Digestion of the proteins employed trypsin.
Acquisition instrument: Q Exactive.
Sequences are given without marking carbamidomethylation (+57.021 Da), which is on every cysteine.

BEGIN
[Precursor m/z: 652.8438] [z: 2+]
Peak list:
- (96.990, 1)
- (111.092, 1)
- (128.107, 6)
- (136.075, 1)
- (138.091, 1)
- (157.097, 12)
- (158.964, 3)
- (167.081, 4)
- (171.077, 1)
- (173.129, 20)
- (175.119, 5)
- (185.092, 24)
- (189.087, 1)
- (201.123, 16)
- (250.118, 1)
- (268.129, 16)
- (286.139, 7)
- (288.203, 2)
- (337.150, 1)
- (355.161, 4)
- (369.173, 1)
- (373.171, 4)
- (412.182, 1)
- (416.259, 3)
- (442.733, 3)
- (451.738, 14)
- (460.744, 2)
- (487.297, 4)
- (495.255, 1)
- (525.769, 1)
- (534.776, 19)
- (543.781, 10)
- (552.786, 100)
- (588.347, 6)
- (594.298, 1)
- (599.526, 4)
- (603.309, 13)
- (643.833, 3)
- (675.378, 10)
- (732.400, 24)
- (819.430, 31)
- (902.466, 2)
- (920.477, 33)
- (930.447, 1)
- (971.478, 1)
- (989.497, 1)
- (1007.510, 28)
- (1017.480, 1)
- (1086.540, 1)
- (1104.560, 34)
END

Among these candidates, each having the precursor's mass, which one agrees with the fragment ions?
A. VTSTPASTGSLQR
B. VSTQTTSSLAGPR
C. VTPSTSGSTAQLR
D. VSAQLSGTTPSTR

C fits best. Compare the matched b and y ions: 7 for A, 2 for B, 16 for C and 2 for D.

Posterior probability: 99%
Assignments:
  157.097 internal PS-CO
  167.081 internal PS-H2O
  171.077 internal ST-H2O
  173.129 a2
  175.119 y1
  185.092 internal PS
  189.087 internal ST
  201.123 b2
  268.129 internal TPS-H2O
  286.139 internal TPS
  288.203 y2
  373.171 internal PSTS
  416.259 y3
  451.738 y9-H2O²⁺
  460.744 y9²⁺
  487.297 y4
  495.255 y10-H2O²⁺
  543.781 y11-H2O²⁺
  552.786 y11²⁺
  588.347 y5
  594.298 y12-H2O²⁺
  603.309 y12²⁺
  643.833 precursor-H2O²⁺
  675.378 y6
  732.400 y7
  819.430 y8
  902.466 y9-H2O
  920.477 y9
  989.497 y10-H2O
  1007.510 y10
  1017.480 b11
  1104.560 y11